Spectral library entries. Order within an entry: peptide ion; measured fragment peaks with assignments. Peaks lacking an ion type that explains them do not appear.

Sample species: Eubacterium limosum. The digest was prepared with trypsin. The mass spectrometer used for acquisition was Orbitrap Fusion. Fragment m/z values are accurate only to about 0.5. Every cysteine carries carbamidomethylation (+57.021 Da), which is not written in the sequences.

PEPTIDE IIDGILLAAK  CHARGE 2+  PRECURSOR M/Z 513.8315
199.2  237 a2
218.2  21 y2
227.1  234 b2
289.2  55 y3
342.2  71 b3
399.3  55 b4
400.3  18 b4 isotope
402.3  70 y4
484.3  38 a5
505.0  108 prec-H2O++
625.4  50 b6
626.4  18 b6 isotope
628.5  23 y6
685.4  96 y7
686.5  31 y7 isotope
738.5  45 b7
800.5  999 y8
801.6  413 y8 isotope
809.5  26 b8
880.5  25 b9
913.6  38 y9
914.6  16 y9 isotope
Posterior probability: 99%